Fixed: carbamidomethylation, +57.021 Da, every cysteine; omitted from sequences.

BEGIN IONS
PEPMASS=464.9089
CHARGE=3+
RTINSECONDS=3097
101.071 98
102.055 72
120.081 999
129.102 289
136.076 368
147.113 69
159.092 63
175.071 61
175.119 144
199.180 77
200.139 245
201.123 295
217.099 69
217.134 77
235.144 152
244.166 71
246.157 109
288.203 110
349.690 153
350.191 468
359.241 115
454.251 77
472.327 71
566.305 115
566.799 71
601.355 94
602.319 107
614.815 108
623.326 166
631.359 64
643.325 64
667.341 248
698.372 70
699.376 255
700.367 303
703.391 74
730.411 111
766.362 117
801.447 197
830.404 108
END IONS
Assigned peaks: 175.119: y1+ +R, 246.157: y2+ +A, 359.241: y3+ +I, 472.327: y4+ +L, 730.411: y6+ +EE, 801.447: y7+ +A, 566.305: y10++ +SDK, 623.326: y11++ +N, 614.815: y11-NH3++, 102.055: imm. E, 120.081: imm. F
Top hit: FNSDKAEELIAR - 99%
Elemental formula: C60H97N17O21 | Monoisotopic mass: 1391.7045 Da | Backbone bonds with an ion: 8 of 11 | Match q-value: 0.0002 | Measured neutral mass: 1391.705 Da | Residues whose order the peaks leave open: S3-K5

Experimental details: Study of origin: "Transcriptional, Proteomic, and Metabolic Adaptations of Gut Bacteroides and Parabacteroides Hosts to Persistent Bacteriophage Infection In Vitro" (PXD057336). Peptides were produced with trypsin as the protease. Instrument: Orbitrap Exploris 480; fragmentation: HCD.